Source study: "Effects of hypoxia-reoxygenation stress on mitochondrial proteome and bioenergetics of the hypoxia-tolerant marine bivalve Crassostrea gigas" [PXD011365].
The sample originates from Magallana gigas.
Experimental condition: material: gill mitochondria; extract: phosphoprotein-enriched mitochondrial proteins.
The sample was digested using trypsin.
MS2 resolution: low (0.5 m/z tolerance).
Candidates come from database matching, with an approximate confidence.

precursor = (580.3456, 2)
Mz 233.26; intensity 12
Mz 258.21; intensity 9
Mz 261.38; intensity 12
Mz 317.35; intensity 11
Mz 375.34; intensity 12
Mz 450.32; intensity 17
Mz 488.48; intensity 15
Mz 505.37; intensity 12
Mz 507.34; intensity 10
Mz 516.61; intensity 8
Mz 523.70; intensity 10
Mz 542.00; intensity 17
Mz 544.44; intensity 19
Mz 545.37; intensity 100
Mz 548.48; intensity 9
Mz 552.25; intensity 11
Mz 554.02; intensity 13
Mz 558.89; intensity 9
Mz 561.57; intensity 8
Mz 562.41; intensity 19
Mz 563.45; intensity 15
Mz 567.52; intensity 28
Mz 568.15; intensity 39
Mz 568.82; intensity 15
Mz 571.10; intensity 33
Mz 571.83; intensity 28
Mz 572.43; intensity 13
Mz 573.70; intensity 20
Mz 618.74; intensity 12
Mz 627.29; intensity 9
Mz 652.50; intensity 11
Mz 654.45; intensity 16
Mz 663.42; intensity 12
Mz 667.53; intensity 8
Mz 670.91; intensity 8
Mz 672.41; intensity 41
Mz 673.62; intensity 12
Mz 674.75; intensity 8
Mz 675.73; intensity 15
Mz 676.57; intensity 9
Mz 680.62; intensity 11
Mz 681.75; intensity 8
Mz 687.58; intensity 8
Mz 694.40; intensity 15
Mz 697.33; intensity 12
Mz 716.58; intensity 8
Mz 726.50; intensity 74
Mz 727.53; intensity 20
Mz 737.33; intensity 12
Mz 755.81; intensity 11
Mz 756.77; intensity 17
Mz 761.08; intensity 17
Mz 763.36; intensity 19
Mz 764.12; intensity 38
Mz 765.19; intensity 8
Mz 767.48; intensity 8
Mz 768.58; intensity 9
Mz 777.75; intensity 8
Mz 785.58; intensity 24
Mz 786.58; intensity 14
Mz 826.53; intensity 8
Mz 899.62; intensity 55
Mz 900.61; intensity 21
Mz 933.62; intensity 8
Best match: LFNLQNLGLK 0.99
Modifications: none; Elemental formula: C54H90N14O14; Calculated mass: 1158.6761 Da; Precursor error: +0.5 ppm; Intensity explained: 26%; Neutral mass: 1158.677 Da
Matched peaks:
899.62	y8
672.41	y6
571.10	p-H2O²⁺
785.58	y7
544.44	y5
450.32	y8²⁺
488.48	b4
786.58	y7 M+1
375.34	b3
261.38	b2
233.26	a2
317.35	y3
768.58	y7-NH3
826.53	b7-NH3
767.48	y7-H2O